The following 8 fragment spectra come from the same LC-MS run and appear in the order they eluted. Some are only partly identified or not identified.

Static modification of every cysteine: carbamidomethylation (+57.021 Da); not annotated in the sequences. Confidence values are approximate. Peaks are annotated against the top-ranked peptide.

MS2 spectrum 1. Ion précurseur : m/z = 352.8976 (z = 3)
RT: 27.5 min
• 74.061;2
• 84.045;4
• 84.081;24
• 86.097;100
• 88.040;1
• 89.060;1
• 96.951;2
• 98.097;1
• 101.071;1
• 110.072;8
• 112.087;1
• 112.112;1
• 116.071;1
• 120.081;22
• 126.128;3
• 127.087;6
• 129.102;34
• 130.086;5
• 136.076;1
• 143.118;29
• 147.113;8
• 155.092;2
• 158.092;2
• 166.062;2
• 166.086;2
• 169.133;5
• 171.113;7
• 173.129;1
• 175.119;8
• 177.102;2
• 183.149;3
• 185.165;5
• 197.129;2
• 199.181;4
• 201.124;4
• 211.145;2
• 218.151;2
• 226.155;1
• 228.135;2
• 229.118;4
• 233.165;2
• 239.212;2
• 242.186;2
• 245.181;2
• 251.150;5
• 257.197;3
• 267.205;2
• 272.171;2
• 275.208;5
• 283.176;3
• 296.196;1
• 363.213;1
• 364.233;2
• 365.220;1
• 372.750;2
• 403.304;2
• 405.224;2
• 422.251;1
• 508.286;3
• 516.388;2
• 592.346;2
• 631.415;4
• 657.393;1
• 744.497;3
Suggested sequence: unidentified

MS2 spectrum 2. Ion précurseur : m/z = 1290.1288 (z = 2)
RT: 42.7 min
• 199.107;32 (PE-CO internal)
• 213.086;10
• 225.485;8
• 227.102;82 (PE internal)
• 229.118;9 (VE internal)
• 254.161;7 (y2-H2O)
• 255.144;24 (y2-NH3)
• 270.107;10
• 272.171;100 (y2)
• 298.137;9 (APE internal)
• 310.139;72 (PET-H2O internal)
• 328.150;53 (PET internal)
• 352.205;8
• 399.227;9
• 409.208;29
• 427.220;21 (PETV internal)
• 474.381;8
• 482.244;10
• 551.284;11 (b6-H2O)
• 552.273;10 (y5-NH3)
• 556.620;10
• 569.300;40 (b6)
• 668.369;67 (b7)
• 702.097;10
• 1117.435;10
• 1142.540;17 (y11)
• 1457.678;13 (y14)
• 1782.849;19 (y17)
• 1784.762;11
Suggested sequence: AAPETVVEPEVTVDSTNGDVPAEPR
Probability correct: 0.90

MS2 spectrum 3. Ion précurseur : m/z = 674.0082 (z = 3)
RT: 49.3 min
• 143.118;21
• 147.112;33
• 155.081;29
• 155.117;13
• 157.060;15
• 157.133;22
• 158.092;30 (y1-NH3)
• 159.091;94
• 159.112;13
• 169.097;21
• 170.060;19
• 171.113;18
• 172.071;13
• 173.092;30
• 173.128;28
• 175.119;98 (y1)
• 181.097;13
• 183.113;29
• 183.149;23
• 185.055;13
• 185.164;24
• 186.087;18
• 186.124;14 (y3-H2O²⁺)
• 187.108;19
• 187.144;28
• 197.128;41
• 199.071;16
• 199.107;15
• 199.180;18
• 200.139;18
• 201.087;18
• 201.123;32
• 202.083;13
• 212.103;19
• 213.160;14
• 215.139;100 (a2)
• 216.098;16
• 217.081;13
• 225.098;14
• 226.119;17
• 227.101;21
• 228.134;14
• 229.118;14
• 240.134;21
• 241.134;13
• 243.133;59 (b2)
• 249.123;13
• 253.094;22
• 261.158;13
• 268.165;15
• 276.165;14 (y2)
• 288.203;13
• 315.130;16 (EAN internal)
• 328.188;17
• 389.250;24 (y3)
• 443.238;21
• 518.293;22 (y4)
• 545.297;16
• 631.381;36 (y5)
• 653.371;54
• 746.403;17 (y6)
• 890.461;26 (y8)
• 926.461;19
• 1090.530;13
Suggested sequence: EILEANGLDSSGSDLEITR isolated at M+1
Probability correct: 0.75
Other possibilities: EILEAN[Deamidated]GLDSSGSDLEITR, 0.15
Deamidation and a 13C precursor both add about 1 Da.

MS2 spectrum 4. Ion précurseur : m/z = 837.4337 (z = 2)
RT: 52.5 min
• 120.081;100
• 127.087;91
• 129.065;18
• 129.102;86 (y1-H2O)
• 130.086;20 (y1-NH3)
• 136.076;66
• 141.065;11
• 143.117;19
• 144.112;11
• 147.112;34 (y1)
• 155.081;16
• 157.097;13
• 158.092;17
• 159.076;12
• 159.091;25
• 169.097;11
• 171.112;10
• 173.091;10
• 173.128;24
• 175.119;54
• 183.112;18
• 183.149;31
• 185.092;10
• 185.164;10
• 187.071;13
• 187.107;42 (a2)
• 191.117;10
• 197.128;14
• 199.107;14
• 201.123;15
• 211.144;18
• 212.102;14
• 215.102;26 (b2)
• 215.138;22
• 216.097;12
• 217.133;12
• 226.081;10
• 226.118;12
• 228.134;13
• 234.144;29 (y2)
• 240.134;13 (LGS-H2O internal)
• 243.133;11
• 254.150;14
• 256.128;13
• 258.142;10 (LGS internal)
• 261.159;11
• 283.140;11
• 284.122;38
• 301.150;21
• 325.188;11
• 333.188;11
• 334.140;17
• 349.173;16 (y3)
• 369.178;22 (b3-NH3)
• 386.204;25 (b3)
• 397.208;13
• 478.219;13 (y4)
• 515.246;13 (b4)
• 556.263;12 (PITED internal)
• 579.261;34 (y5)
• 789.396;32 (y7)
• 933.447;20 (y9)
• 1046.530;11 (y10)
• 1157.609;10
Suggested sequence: DVK[Carbamyl]ELLGSPITEDSK
Probability correct: 0.90

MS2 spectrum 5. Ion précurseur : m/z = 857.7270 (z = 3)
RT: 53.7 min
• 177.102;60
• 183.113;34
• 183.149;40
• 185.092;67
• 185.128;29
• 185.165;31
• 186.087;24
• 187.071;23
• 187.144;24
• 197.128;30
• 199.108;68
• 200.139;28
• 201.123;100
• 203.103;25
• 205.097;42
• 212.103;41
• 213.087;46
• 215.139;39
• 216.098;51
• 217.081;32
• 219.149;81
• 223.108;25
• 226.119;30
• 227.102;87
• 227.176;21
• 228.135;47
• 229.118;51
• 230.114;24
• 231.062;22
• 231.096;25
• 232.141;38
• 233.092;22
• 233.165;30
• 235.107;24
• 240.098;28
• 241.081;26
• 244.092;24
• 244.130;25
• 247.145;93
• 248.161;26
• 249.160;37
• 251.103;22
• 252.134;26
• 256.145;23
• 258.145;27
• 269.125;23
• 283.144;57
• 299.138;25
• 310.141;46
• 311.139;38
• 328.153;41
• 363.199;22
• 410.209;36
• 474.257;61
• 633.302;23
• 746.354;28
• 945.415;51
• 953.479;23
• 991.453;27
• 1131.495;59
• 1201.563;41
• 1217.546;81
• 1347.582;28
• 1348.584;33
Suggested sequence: no reliable match

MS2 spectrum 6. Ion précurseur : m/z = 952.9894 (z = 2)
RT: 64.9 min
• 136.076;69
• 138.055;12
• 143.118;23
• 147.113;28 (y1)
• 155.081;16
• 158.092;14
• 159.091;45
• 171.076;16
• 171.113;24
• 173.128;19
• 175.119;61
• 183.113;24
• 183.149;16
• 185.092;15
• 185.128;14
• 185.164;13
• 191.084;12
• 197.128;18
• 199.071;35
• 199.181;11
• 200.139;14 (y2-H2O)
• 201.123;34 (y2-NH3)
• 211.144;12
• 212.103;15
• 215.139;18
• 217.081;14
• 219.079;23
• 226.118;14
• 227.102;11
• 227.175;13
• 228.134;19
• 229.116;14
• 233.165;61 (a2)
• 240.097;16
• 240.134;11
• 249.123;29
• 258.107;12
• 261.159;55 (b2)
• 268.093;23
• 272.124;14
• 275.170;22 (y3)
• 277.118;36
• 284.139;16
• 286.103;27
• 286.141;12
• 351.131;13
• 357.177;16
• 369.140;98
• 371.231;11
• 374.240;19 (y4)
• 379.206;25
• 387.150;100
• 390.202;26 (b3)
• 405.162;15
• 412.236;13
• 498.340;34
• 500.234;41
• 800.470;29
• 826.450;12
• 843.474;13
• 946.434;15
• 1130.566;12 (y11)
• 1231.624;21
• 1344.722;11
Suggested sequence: IFEVGDIAILDDNDVGAK isolated at M+1
Probability correct: 0.75
Other possibilities: another sequence or form, 0.25

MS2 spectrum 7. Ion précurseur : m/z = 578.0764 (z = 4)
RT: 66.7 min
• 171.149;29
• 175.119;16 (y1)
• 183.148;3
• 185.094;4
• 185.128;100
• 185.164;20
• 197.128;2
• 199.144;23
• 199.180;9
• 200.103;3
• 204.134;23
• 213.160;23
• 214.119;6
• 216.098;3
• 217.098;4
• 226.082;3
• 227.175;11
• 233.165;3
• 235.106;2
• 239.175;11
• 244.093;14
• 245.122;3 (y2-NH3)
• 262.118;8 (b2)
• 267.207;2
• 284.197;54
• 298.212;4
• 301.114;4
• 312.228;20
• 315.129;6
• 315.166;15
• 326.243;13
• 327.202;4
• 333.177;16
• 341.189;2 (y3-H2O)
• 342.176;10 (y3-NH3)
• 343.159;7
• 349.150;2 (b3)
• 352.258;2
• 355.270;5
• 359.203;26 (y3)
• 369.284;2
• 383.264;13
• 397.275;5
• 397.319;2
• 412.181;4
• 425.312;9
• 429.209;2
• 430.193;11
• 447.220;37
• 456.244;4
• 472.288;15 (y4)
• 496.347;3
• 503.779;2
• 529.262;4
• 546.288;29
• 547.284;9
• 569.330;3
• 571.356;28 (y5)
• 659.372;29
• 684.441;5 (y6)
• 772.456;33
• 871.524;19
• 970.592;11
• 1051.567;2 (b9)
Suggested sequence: FNSPLAHK[Carbamyl]IIAGADFIVIPSR
Probability correct: 0.35
Other possibilities: another sequence or form, 0.65

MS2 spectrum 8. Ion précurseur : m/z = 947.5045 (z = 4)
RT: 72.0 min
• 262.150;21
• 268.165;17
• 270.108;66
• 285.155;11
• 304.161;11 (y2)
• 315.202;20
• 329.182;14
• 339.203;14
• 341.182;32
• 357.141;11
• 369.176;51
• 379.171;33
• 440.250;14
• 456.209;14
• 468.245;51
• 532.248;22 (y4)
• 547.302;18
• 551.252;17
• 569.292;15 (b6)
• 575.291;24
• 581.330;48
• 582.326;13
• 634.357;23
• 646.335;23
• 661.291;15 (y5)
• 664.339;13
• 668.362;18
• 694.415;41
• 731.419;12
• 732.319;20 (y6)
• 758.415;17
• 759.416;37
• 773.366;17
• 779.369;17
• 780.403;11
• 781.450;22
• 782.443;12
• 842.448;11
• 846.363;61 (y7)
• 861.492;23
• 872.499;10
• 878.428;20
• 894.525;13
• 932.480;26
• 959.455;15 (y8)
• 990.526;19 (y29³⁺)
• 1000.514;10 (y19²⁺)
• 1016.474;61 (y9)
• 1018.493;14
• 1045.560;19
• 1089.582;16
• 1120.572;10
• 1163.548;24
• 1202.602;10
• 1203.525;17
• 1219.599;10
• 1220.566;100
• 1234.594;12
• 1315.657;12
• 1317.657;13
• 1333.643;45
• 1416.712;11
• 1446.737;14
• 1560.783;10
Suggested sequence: LSPGDVFVIPAGHPVAINASSDLNLIGLGINAENNER isolated at M+3
Probability correct: 0.85
Other possibilities: another sequence or form, 0.15

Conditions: Protein cleavage by trypsin. The spectra were recorded with HCD fragmentation.